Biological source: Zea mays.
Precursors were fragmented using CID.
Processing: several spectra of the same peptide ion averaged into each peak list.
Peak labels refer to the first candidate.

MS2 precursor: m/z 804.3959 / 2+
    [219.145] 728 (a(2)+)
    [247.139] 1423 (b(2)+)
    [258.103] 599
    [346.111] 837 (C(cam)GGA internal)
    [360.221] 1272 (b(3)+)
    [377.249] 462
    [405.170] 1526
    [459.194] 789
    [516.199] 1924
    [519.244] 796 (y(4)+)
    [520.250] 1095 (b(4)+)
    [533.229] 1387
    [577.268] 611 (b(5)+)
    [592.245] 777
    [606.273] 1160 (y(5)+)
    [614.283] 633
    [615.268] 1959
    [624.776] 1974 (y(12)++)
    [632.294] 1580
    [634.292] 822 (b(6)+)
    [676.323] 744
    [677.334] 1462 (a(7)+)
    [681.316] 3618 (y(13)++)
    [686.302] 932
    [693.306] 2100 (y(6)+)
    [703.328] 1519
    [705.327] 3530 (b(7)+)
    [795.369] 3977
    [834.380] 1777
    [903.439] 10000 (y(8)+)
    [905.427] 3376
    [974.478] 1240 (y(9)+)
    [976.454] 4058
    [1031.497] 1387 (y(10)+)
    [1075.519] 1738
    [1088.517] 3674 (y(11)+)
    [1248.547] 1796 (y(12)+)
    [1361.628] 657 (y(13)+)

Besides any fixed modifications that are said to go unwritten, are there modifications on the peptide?
Yes, it bears carbamidomethylation on C4.

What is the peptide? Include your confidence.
{"FVLC(cam)GGAPLSSDTQR": "99%"}

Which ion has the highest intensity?
m/z: 903.439 | Ion: y(8)+ | Description: the last 8 residues (PLSSDTQR), charge 1+

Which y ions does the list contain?
y4, y5, y6, y8, y9, y10, y11, y12 and y13.

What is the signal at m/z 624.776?
m/z 624.776 corresponds to y(12)++, i.e. the last 12 residues (CGGAPLSSDTQR), charge 2+.

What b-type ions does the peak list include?
b2, b3, b4, b5, b6 and b7.